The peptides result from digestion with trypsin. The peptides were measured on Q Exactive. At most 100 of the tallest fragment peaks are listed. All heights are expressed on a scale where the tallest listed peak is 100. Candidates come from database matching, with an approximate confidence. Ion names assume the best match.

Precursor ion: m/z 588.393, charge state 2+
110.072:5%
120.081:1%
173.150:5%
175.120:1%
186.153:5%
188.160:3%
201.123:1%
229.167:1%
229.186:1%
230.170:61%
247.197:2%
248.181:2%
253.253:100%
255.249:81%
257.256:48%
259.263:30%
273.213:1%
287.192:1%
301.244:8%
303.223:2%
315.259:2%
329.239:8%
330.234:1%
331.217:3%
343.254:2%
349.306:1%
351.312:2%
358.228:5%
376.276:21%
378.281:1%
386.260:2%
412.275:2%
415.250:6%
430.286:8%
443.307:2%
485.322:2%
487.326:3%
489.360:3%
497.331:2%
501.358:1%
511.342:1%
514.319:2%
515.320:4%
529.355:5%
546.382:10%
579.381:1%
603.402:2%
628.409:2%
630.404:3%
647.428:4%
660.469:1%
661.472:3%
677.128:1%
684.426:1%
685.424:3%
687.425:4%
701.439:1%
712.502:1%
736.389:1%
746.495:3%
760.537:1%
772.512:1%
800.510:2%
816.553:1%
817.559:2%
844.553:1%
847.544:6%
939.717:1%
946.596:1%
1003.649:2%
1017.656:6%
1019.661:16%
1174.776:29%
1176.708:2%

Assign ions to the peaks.
376.28  y1 +K[TMT6plex]
489.36  y2 +L
546.38  y3 +G
647.43  y4 +T
746.50  y5 +V
847.54  y6 +T
329.24  b1 +[TMT6plex]-V
430.29  b2 +T
529.36  b3 +V
630.40  b4 +T
687.43  b5 +G
800.51  b6 +L
412.28  b2-H2O
511.34  b3-H2O
301.24  a1
501.36  a3
772.51  a6
579.38  p-H2O^2+
230.17  intact tag

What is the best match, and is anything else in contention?
#1 [TMT6plex]-VTVTGLK[TMT6plex] (confidence 0.99)